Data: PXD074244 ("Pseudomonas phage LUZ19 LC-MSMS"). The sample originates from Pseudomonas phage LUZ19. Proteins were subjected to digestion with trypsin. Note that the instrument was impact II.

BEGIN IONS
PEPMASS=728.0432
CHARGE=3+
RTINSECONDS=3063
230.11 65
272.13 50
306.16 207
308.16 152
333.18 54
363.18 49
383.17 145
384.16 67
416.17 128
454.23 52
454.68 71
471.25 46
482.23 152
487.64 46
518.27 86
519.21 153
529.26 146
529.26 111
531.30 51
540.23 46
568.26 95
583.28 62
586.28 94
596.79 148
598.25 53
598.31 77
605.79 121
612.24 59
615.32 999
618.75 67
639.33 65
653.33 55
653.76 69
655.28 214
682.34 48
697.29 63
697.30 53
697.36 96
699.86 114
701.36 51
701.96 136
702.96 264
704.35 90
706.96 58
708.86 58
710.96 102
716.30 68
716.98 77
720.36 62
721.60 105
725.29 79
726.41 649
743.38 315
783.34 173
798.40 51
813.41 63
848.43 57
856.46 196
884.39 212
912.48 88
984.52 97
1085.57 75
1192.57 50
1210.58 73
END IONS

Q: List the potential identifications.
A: ASQELGINVGQTQLQPGQSAR 99%

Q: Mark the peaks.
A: 333.18 is y3; 518.27 is y5; 615.32 is y6; 308.16 is y6^2+; 743.38 is y7; 856.46 is y8; 984.52 is y9; 1085.57 is y10; 416.17 is b4; 529.26 is b5; 586.28 is b6; 813.41 is b8; 912.48 is b9; 363.18 is y7-H2O^2+; 598.31 is y11-H2O^2+; 682.34 is b7-NH3; 471.25 is int(QTQL)